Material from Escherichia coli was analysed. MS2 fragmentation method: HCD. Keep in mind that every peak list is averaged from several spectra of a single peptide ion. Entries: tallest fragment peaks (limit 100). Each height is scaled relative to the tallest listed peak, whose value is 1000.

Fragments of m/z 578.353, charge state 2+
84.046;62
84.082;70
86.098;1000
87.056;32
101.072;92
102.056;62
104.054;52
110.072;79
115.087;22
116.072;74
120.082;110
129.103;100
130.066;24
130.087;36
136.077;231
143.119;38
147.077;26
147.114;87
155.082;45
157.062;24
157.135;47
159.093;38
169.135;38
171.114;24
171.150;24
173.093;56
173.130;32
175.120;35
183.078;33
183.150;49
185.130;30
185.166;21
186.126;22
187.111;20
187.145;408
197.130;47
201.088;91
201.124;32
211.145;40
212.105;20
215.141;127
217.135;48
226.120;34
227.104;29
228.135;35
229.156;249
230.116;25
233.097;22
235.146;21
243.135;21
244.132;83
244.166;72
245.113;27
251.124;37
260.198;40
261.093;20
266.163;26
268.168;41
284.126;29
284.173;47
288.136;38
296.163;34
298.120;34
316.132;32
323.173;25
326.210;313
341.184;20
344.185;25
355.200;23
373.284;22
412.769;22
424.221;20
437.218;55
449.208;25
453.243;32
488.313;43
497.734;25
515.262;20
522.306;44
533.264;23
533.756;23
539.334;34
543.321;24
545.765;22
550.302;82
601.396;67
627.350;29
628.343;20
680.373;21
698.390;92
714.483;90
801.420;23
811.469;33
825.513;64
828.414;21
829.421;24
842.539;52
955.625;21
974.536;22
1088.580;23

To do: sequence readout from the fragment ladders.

The precursor at m/z 578.353 with charge 2+ has a neutral mass of 1154.691 Da.

y series, C-terminal end first, starting from the mass of water plus a proton (19.018):
y1 147.114: +128.096 = K
y2 260.198: +113.084 = L/I
y3 373.284: +113.086 = L/I
y4 488.313: +115.029 = D
y5 601.396: +113.083 = L/I
y6 714.483: +113.087 = L/I
y7 842.539: +128.056 = Q
y8 955.625: +113.086 = L/I
Last y ion to MH+: 200.07 = possibly A + E, or C + P (order not shown)

Reading, N- to C-terminus: [200.07]LQLLDLLK (unresolved stretches are given as masses). I and L are not distinguished.

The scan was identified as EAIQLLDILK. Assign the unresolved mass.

The gap of 200.07 is EA, calculated 200.080.
The whole peptide comes to 1154.691 Da, against 1154.691 measured.

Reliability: 0.99
Marked peaks: Imm-E-H2O at 84.046, Imm-K-NH3 at 84.082, Imm-L/I at 86.098, Imm-Q at 101.072, a1 at 102.056, y1-H2O at 129.103, y1-NH3 at 130.087, y1 at 147.114, a2 at 173.093, b2-H2O at 183.078, b2 at 201.088, y2 at 260.198, b3-H2O at 296.163, y3 at 373.284, y7-H2O++ at 412.769, b4-H2O at 424.221, y4 at 488.313, y5 at 601.396, y6 at 714.483, y7-NH3 at 825.513, y7 at 842.539, y8 at 955.625